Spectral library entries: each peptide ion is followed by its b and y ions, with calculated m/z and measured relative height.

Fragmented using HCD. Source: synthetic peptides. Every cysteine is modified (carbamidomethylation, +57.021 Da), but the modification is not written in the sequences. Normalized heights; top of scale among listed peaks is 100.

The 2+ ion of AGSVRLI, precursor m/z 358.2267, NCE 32
129.07 / 20 [b2]
132.10 / 7 [y1]
216.10 / 3 [b3]
236.14 / 1 [b5(2+)]
245.19 / 3 [y2]
294.20 / 2 [y5(2+)]
401.29 / 33 [y3]
471.27 / 7 [b5]
500.36 / 30 [y4]
584.35 / 2 [b6]
587.39 / 60 [y5]
644.41 / 100 [y6]

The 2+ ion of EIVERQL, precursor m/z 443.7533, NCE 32
132.10 / 3 [y1]
243.13 / 11 [b2]
322.69 / 4 [y5(2+)]
416.26 / 24 [y3]
545.30 / 65 [y4]
627.35 / 10 [b5]
644.37 / 100 [y5]
757.46 / 3 [y6]

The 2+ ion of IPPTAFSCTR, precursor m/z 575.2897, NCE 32
175.12 / 2 [y1]
211.14 / 10 [b2]
470.22 / 19 [y8(2+)]
518.75 / 100 [y9(2+)]
523.23 / 3 [y4]
670.30 / 6 [y5]
741.33 / 8 [y6]
842.38 / 10 [y7]
939.44 / 62 [y8]
1036.49 / 3 [y9]

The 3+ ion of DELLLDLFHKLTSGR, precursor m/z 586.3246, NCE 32
175.12 / 4 [y1]
232.14 / 1 [y2]
245.08 / 92 [b2]
319.17 / 4 [y3]
331.20 / 2 [y6(2+)]
358.16 / 38 [b3]
399.73 / 15 [y7(2+)]
420.22 / 12 [y4]
471.24 / 7 [b4]
473.27 / 11 [y8(2+)]
529.81 / 22 [y9(2+)]
533.30 / 20 [y5]
587.32 / 43 [y10(2+)]
643.86 / 100 [y11(2+)]
661.40 / 21 [y6]
700.41 / 80 [y12(2+)]
756.95 / 47 [y13(2+)]
798.46 / 18 [y7]
945.53 / 9 [y8]
1058.61 / 2 [y9]
1173.64 / 3 [y10]
1286.72 / 1 [y11]

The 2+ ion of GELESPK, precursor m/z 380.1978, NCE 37
147.11 / 28 [y1]
187.07 / 26 [b2]
244.17 / 100 [y2]
331.20 / 49 [y3]
460.24 / 16 [y4]
573.32 / 18 [y5]

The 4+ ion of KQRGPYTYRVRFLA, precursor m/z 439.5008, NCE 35
203.14 / 2 [y2]
429.24 / 2 [y10(3+)]
462.77 / 2 [y7(2+)]
500.28 / 9 [y12(3+)]
513.30 / 12 [y8(2+)]
542.97 / 100 [y13(3+)]
594.83 / 7 [y9(2+)]
605.38 / 2 [y5]
643.36 / 4 [y10(2+)]
671.87 / 6 [y11(2+)]

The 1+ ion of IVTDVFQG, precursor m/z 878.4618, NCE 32
204.10 / 20 [y2]
213.16 / 73 [b2]
314.21 / 11 [b3]
351.17 / 18 [y3]
429.23 / 100 [b4]
450.23 / 2 [y4]
528.30 / 25 [b5]
675.37 / 5 [b6]

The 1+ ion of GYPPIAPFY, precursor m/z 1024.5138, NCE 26
318.14 / 2 [b3]
329.15 / 2 [y2]
426.20 / 14 [y3]
497.24 / 10 [y4]
528.28 / 3 [b5]
599.32 / 45 [b6]
696.37 / 2 [b7]
707.38 / 3 [y6]
804.43 / 100 [y7]
843.44 / 4 [b8]

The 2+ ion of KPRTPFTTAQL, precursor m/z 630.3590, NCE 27
132.10 / 2 [y1]
226.15 / 1 [b2]
260.16 / 17 [y2]
331.20 / 5 [y3]
382.26 / 2 [b3]
414.74 / 2 [b7(2+)]
432.25 / 3 [y4]
465.26 / 10 [b8(2+)]
483.30 / 3 [b4]
500.78 / 34 [b9(2+)]
533.29 / 2 [y5]
564.81 / 100 [b10(2+)]
566.31 / 2 [y10(2+)]
727.42 / 7 [b6]
777.41 / 3 [y7]
828.47 / 8 [b7]
878.46 / 1 [y8]
929.52 / 10 [b8]
1000.56 / 48 [b9]
1034.56 / 2 [y9]
1128.62 / 3 [b10]
1131.62 / 8 [y10]